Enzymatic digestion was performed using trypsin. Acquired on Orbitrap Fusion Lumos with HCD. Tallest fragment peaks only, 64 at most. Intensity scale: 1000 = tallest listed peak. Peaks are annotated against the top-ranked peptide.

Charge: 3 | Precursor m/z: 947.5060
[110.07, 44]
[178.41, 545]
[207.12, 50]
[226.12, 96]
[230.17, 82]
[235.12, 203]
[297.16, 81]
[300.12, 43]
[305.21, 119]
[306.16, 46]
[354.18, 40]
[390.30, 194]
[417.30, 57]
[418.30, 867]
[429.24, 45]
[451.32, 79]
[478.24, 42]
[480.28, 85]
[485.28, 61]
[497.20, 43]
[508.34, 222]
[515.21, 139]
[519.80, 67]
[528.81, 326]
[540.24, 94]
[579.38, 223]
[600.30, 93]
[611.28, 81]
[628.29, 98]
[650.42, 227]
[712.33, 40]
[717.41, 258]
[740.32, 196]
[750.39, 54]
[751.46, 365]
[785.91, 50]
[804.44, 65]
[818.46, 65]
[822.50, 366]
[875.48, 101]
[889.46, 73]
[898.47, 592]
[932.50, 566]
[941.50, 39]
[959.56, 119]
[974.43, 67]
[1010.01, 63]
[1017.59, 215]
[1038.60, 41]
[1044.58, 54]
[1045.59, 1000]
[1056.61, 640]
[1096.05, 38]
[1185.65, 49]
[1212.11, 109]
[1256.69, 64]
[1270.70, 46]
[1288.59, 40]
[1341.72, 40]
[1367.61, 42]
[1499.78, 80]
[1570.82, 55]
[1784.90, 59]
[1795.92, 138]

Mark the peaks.
451.32 y1; 508.34 y2; 579.38 y3; 650.42 y4; 751.46 y5; 822.50 y6; 959.56 y7; 480.28 y7²⁺; 1056.61 y8; 528.81 y8²⁺; 1185.65 y9; 1256.69 y10; 1499.78 y13; 750.39 y13²⁺; 1570.82 y14; 785.91 y14²⁺; 1795.92 y16; 898.47 y16²⁺; 1212.11 y23²⁺; 418.30 b1; 717.41 b4; 804.44 b5; 875.48 b6; 932.50 b7; 1045.59 b8; 1270.70 b10; 1341.72 b11; 1784.90 b16; 1010.01 b18²⁺; 1096.05 b20²⁺; 1038.60 y8-H2O; 519.80 y8-H2O²⁺; 889.46 y16-H2O²⁺; 390.30 a1; 1017.59 a8; 941.50 parent-H2O³⁺; 207.12 int(PH-CO); 226.12 int(PQ); 235.12 int(PH); 297.16 int(PQA); 300.12 int(PSD); 306.16 int(PHA); 354.18 int(PQAG); 478.24 int(PHATA); 515.21 int(PSDSAG); 540.24 int(PQAGGE); 110.07 imm H; 305.21 whole tag

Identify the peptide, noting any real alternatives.
1. [TMTpro]-LPSDSAGIPQAGGEAEPHATAAGK[TMTpro] (confidence 99%)

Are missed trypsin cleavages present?
Count: 0.

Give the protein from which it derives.
Zinc finger and BTB domain-containing protein 18 (ZBTB18, Q99592), residues 187 to 210.

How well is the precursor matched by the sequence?
The calculated value is m/z 947.5060, and the resulting error is 0.0 ppm.